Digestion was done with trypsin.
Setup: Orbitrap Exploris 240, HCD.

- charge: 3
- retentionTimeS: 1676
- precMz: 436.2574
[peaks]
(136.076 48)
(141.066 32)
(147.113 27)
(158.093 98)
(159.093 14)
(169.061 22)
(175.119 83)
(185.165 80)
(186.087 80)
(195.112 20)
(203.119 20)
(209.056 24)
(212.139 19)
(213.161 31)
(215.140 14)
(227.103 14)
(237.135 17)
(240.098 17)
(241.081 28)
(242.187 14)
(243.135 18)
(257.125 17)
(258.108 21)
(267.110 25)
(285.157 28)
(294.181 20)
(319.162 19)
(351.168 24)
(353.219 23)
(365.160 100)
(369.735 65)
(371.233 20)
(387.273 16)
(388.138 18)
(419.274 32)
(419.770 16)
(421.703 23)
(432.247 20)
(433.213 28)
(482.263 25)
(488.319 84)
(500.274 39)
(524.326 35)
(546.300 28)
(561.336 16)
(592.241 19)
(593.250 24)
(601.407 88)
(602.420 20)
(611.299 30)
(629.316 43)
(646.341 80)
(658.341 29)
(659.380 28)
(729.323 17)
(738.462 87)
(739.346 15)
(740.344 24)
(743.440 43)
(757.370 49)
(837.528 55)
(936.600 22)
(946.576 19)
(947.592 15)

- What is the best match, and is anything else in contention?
  NAGQVVHLTLVR
Reliability: 99%

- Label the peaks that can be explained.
  a2	158.093
y5	601.407
y6	738.462
y4	488.319
y1	175.119
b2	186.087
y6++	369.735
y7	837.528
y9-NH3++	524.326
y7++	419.274
int(GQV)	285.157
y8	936.600
b2-NH3	169.061
int(AGQ)	257.125
y10++	561.336
y3	387.273

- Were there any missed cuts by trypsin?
  No.

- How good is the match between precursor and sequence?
  A theoretical m/z of 436.2578 puts the error at -1.0 ppm.

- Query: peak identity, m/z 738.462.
  m/z 738.462 is assigned as y6, that is, the last 6 residues (HLTLVR), charge 1+.